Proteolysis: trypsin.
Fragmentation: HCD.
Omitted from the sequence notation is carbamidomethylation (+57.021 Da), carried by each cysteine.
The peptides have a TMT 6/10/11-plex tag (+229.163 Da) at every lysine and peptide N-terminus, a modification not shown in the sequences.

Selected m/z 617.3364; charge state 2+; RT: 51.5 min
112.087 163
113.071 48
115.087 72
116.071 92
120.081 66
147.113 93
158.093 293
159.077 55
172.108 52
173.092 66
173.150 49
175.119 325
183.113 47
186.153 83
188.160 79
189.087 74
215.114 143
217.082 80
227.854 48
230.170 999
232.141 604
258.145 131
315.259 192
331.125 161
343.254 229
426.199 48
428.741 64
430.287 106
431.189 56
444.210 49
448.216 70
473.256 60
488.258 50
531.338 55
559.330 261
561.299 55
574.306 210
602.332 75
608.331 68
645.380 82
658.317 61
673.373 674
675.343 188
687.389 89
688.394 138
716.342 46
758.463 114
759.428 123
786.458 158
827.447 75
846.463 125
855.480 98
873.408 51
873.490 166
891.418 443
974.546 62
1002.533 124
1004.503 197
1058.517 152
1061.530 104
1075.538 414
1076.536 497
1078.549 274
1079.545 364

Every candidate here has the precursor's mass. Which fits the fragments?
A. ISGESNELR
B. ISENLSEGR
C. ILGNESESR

(B)
Matched b and y ions: 4 for A, 13 for B and 3 for C.

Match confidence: firm
Peak labels: 112.087 (imm. R-NH3) | 158.093 (y1-NH3+) | 175.119 (y1+) | 189.087 (internal SE-CO) | 215.114 (y2-NH3+) | 217.082 (internal SE) | 230.170 (cleaved tag) | 232.141 (y2+) | 315.259 (a1+) | 331.125 (internal SEN) | 343.254 (b1+) | 430.287 (b2+) | 431.189 (y4-NH3+) | 444.210 (internal SENL) | 448.216 (y4+) | 531.338 (a3+) | 559.330 (b3+) | 561.299 (y5+) | 608.331 (prec-H2O++) | 645.380 (a4+) | 658.317 (y6-NH3+) | 673.373 (b4+) | 675.343 (y6+) | 758.463 (a5+) | 786.458 (b5+) | 855.480 (b6-H2O+) | 873.408 (y8-H2O+) | 873.490 (b6+) | 891.418 (y8+) | 1002.533 (b7+)